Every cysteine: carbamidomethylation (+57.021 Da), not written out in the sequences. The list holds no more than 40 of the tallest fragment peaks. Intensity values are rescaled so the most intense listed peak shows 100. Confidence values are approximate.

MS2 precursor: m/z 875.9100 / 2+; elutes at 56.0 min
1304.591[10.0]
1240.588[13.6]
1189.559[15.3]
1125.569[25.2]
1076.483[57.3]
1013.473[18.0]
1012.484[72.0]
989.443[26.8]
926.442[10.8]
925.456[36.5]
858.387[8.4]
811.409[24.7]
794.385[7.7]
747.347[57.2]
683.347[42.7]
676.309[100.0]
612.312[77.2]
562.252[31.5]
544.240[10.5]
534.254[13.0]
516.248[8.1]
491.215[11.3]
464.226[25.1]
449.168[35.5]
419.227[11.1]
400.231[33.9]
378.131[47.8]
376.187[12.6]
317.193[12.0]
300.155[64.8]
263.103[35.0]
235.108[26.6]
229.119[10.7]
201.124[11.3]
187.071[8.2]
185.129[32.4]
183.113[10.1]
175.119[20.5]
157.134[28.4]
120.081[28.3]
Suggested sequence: IADFDLSNQAPDM[Oxidation]AAR
Confidence: 99%
Modified residues: oxidation on M13
Chemical formula: C73H115N21O27S
Backbone bonds with an ion: 11 of 15
Observed mass: 1749.805 Da
Ions assigned: [(175.119, "y1"), (317.193, "y3"), (464.226, "y4"), (676.309, "y6"), (747.347, "y7"), (989.443, "y9"), (1076.483, "y10"), (1189.559, "y11"), (1304.591, "y12"), (185.129, "b2"), (300.155, "b3"), (562.252, "b5"), (400.231, "y4-CH4SO"), (612.312, "y6-CH4SO"), (683.347, "y7-CH4SO"), (811.409, "y8-CH4SO"), (925.456, "y9-CH4SO"), (1012.484, "y10-CH4SO"), (1125.569, "y11-CH4SO"), (1240.588, "y12-CH4SO"), (544.240, "b5-H2O"), (157.134, "a2"), (534.254, "a5"), (183.113, "internal LS-H2O"), (187.071, "internal AD"), (201.124, "internal LS"), (229.119, "internal DL"), (235.108, "internal DF-CO"), (263.103, "internal DF"), (376.187, "internal FDL"), (378.131, "internal DFD"), (449.168, "internal ADFD"), (491.215, "internal DFDL"), (120.081, "imm(F)")]

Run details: Protein cleavage by trypsin. The peptide ions were fragmented by HCD; the mass spectrometer was Q Exactive HF.